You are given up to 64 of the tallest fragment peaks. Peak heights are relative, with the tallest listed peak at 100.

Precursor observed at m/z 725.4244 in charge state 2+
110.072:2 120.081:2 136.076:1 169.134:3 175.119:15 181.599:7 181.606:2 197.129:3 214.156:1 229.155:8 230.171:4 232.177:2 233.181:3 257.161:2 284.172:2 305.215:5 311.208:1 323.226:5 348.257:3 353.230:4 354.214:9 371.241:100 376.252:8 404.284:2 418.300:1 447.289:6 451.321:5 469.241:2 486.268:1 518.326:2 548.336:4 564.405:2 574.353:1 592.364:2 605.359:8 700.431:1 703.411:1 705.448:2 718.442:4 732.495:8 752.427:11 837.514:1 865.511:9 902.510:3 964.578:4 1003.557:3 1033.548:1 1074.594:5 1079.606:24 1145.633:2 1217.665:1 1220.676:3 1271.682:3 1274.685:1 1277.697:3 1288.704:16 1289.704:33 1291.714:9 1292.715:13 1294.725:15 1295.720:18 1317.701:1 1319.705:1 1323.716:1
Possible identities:
* (tmtpro)-AATGFLVDPVR | firm
Explained intensity: 55%
Source protein: Plectin (Plec, Q9QXS1)
Neutral mass: 1448.834 Da
Fragment assignments: 371.241 [y3+], 1079.606 [b8+], 175.119 [y1+], 752.427 [b5+], 865.511 [b6+], 354.214 [y3-NH3+], 605.359 [b4+], 376.252 [b1+], 447.289 [b2+], 305.215 [cleaved tag], 1074.594 [y10+], 964.578 [b7+], 548.336 [b3+], 353.230 [y3-H2O+], 169.134 [internal PV-CO], 902.510 [y8+], 348.257 [a1+], 197.129 [internal PV], 1003.557 [y9+], 469.241 [y4-NH3+], 120.081 [imm(F)], 257.161 [y2-NH3+], 486.268 [y4+], 837.514 [a6+]

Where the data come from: The biological source of the sample is Mus musculus. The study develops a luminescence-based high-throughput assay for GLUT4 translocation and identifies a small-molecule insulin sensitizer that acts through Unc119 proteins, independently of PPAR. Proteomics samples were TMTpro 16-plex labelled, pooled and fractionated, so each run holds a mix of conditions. Proteins were subjected to digestion with trypsin. Which instrument and fragmentation? Orbitrap Eclipse and HCD.